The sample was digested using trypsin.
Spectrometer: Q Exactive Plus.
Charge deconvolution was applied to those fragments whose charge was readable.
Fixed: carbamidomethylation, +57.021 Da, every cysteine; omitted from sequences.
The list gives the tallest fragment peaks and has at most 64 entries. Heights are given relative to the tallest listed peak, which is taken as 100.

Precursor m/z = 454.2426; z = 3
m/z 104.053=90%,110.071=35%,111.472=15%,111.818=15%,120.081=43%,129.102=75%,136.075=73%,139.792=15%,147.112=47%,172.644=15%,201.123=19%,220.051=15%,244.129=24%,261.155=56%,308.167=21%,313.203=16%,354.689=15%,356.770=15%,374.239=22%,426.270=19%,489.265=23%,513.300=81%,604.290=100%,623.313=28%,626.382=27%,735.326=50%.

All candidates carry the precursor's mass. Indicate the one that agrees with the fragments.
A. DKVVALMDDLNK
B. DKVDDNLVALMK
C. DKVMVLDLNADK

Option: A; peptide: DKVVALMDDLNK.

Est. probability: 0.99
Marked peaks: 147.112 is y1 | 261.155 is y2 | 374.239 is y3 | 489.265 is y4 | 604.290 is y5 | 735.326 is y6 | 244.129 is b2 | 513.300 is b5 | 626.382 is b6 | 129.102 is y1-H2O | 104.053 is imm(M)